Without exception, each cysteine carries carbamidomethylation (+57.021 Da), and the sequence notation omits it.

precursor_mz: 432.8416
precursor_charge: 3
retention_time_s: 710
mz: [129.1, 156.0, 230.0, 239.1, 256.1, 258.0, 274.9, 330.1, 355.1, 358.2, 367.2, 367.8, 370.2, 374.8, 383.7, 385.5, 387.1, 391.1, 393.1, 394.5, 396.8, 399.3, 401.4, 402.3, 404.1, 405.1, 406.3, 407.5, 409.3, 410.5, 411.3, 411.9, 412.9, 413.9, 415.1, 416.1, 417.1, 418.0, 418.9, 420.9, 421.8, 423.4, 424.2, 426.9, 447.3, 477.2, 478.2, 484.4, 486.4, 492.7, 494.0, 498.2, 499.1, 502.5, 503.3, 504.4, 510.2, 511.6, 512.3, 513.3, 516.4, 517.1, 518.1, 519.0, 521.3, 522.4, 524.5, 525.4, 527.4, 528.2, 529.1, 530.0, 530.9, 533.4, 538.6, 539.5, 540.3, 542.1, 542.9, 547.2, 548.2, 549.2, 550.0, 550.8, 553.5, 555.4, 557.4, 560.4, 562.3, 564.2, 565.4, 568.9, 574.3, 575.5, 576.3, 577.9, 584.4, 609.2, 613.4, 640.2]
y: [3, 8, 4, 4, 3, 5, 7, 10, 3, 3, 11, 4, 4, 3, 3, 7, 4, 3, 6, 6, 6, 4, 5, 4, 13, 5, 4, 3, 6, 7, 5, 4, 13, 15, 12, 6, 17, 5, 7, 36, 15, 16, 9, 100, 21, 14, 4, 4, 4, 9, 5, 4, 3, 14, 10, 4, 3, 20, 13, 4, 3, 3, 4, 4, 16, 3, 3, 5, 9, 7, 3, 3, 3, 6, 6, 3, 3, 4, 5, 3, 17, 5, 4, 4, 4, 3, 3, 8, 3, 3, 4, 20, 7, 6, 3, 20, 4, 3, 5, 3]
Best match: CNECGKAFSHS
Probability correct: 0.80
Close rivals: CNECGKAFSSH, probability 0.05
Measured neutral mass: 1295.503 Da
Peak labels (first sequence): 426.9 (parent-H2O+++), 447.3 (y8++), 511.6 (y9++), 568.9 (y10++), 548.2 (y5+), 477.2 (y4+), 404.1 (b3+), 367.2 (y7++), 330.1 (y3+), 549.2 (y5+ iso1), 478.2 (y4+ iso1)

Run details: Experimental condition: run type: standard; material: synthetic tryptic peptide pool. Acquisition: CID on Orbitrap Fusion ETD. The fragment scans are low resolution (about ±0.5 m/z). Origin: chemical peptide synthesis.